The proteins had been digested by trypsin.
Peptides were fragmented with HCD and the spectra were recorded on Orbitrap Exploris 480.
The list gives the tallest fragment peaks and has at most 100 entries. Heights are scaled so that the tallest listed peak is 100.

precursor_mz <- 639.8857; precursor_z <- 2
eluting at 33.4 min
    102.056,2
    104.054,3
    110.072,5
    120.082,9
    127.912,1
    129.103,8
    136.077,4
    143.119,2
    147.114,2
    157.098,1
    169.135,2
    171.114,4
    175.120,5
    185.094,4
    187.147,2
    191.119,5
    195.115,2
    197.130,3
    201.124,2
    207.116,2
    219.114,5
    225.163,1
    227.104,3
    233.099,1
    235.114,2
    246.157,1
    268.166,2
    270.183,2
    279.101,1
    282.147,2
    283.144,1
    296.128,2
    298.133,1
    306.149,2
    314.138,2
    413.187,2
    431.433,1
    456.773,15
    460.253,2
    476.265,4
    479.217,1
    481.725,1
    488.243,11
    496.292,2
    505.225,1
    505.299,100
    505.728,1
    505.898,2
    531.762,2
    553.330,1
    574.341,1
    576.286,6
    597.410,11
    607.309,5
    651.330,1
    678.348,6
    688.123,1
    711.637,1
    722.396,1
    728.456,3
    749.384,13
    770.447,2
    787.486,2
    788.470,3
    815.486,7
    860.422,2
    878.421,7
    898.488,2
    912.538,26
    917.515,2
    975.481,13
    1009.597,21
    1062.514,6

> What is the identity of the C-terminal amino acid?
Residue: arginine (R).

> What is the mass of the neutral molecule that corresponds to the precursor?
1277.757 Da, obtained as 2 × (m/z − 1.00728).

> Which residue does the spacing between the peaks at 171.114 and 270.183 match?
gap=99.069; residue=valine (V); residue mass=99.068

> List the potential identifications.
LGVPPSMPVLIR
Estimated probability: 99%
Next best: nothing close

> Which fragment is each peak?
mz,ion
505.30,y9++
912.54,y8+
1009.60,y9+
456.77,y8++
597.41,y5+
129.10,internal-GV-CO
815.49,y7+
175.12,y1+
171.11,b2+
185.09,internal-PS
104.05,imm M
728.46,y6+
197.13,internal-VP
270.18,b3+
496.29,y9-H2O++
143.12,a2+
195.12,internal-PP
413.19,internal-PPSM
282.15,internal-PPS
169.14,internal-VP-CO
157.10,internal-GV
574.34,y11-H2O++
Apparently also in the isolation window: AFSPEAAMAVMR (2+), giving b2+ 219.11, b3+ 306.15, y4+ 476.27, y5+ 607.31, y6+ 678.35, y7+ 749.38, y9+ 975.48, y10+ 1062.51